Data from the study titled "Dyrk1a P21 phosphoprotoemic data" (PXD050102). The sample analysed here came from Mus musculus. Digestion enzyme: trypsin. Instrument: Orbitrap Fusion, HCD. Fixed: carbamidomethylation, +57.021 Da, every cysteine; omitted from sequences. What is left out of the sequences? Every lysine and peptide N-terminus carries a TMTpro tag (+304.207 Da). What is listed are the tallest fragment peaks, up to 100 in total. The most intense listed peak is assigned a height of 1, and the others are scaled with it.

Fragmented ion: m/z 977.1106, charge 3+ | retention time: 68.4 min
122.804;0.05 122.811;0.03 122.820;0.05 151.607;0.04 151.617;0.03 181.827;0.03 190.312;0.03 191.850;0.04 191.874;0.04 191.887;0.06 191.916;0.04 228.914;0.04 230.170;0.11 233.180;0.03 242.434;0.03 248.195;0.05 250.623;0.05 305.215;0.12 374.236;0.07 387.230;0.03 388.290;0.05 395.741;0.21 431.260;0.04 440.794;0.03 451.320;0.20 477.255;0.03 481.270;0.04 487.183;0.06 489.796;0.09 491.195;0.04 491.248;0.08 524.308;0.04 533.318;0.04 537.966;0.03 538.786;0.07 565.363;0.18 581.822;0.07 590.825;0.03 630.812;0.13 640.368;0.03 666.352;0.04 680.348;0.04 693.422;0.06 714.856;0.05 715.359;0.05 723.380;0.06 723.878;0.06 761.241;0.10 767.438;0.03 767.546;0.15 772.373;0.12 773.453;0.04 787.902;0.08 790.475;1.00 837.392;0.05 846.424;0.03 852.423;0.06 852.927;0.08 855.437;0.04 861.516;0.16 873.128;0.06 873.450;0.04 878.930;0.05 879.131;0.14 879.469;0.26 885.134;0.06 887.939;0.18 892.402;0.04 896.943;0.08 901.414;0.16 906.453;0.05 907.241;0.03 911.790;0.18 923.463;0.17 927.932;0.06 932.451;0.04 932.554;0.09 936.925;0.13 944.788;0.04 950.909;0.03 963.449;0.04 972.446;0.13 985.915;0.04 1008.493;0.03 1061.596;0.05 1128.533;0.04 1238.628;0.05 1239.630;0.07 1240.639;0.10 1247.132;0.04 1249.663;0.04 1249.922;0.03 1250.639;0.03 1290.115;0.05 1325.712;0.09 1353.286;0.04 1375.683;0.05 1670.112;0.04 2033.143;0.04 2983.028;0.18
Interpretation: S[+79.9663]KGDS[+79.9663]DVS[+79.9663]DEEAAPQNK - 99%
Modifications: phosphorylation on S1, phosphorylation on S5 and phosphorylation on S8
Molecular formula: C94[13C]21H191N24[15N]6O51P3
Calculated mass: 2928.3014 Da
Mass error: +2.9 ppm
Explained intensity: 33%
Protein match: Zinc finger CCCH domain-containing protein 13 (Zc3h13, E9Q784)
Organism: Mus musculus
Neutral mass: 2928.310 Da
Stretches of unproven order: S1-G3, S5-E10
Ion assignments: whole tag (305.215), y4-NH3^2+ (387.230), y4^2+ (395.741), y5^2+ (431.260), y1 (451.320), b3^2+ (481.270), b4-H3PO4^2+ (489.796), b4^2+ (538.786), y2 (565.363), b6-H3PO4^2+ (630.812), b7-H3PO4^2+ (680.348), y3 (693.422), y4-NH3 (773.453), y4 (790.475), y5 (861.516), y6 (932.554), b12-H3PO4^2+ (985.915), y7 (1061.596)